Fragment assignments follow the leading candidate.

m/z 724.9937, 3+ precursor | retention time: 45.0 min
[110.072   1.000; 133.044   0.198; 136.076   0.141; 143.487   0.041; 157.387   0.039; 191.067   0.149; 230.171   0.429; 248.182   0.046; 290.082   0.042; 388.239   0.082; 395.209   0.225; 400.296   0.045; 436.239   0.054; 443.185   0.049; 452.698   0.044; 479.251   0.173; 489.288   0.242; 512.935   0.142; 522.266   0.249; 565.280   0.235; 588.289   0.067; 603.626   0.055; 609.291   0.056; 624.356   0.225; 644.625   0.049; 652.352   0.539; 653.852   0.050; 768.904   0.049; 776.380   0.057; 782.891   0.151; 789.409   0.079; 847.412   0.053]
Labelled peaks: 110.07 (imm(H)); 133.04 (imm(C(cam))); 136.08 (imm(Y)); 191.07 (y2); 230.17 (tag ion); 290.08 (internal EC[+57.0215]); 388.24 (b2); 395.21 (b5++); 489.29 (b3); 624.36 (a4); 652.35 (b4); 653.85 (b7++); 776.38 (internal C[+57.0215]K[+229.1629]EE); 782.89 (b9++); 789.41 (b5); 847.41 (b10++)
Top candidate: [+229.1629]-GTTYHC[+57.0215]K[+229.1629]EEEC[+57.0215]EGD
Probability: 0.99
Modified residues: a TMT 6/10/11-plex tag on the N-terminus, carbamidomethylation on C6, a TMT 6/10/11-plex tag on K7 and carbamidomethylation on C11 | Calculated monoisotopic mass: 2171.9505 Da | Backbone bonds with an ion: 8 of 13 | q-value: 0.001

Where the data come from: The proteins were cleaved with trypsin. The spectra were recorded on Q Exactive HF.